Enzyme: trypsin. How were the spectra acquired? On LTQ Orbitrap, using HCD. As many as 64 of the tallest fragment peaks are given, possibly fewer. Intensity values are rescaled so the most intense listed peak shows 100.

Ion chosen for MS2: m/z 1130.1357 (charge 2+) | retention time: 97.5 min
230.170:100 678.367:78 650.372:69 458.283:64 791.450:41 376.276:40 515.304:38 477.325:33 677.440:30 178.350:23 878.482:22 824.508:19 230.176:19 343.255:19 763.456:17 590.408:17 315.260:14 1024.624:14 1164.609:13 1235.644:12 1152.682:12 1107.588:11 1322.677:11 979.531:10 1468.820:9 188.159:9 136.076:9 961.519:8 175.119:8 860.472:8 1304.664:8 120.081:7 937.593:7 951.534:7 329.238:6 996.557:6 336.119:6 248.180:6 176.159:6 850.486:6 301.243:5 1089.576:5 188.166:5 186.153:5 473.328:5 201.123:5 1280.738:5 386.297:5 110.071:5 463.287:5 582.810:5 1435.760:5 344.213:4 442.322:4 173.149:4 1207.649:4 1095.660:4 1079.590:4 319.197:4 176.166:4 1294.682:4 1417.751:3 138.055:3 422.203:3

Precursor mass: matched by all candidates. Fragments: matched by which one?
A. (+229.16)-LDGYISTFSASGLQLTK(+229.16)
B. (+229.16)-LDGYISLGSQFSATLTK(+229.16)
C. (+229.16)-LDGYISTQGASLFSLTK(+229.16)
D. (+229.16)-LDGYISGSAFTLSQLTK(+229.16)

C ((+229.16)-LDGYISTQGASLFSLTK(+229.16)). Matched ions (b and y): 12 for A, 10 for B, 23 for C and 10 for D.

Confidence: secure
Matched peaks:
376.28	y(1) +K(+229.16)
477.33	y(2) +T
590.41	y(3) +L
677.44	y(4) +S
824.51	y(5) +F
937.59	y(6) +L
1024.62	y(7) +S
1095.66	y(8) +A
1152.68	y(9) +G
1280.74	y(10) +Q
1468.82	y(12) +ST
343.26	b(1) +(+229.16)-L
458.28	b(2) +D
515.30	b(3) +G
678.37	b(4) +Y
791.45	b(5) +I
878.48	b(6) +S
979.53	b(7) +T
1107.59	b(8) +Q
1164.61	b(9) +G
1235.64	b(10) +A
1322.68	b(11) +S
1435.76	b(12) +L
860.47	b(6)-H2O
961.52	b(7)-H2O
1089.58	b(8)-H2O
1304.66	b(11)-H2O
1417.75	b(12)-H2O
315.26	a(1)
650.37	a(4)
763.46	a(5)
850.49	a(6)
951.53	a(7)
1079.59	a(8)
1207.65	a(10)
1294.68	a(11)
201.12	internal IS
336.12	internal DGY
120.08	imm F
136.08	imm Y
230.17	intact tag